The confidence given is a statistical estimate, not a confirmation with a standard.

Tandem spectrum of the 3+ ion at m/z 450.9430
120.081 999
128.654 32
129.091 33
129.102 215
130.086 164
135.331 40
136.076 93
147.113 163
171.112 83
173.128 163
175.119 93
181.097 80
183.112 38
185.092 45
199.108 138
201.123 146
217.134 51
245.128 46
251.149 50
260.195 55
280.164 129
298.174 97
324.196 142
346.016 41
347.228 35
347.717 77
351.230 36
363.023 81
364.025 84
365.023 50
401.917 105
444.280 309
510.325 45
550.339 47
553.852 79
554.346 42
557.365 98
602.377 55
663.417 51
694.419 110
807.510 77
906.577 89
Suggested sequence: FPTVVLHLPSLK
Estimated confidence: 0.99
Could also be: nothing close
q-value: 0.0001
Precursor neutral mass: 1349.807 Da
Stretches of unproven order: T3-V4
Peak annotations: F immonium (120.081) | y_1-H2O (129.102) | y_1-NH3 (130.086) | y_1 (147.113) | int PT-CO (171.112) | int TV-CO (173.128) | int PT-H2O (181.097) | int TV-H2O (183.112) | int PS (185.092) | int PT (199.108) | int TV (201.123) | a_2 (217.134) | b_2 (245.128) | int LH (251.149) | y_2 (260.195) | int PTV-H2O (280.164) | int PTV (298.174) | y_3 (347.228) | y_6^2 (347.717) | y_11^3 (401.917) | y_4 (444.280) | int PTVVL (510.325) | y_10^2 (553.852) | y_5 (557.365) | y_11^2 (602.377) | y_6 (694.419) | y_7 (807.510) | y_8 (906.577)

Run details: The sample is from Arabidopsis thaliana. Cleaved with trypsin. Peptides were fragmented with HCD and the spectra were recorded on Orbitrap Exploris 480.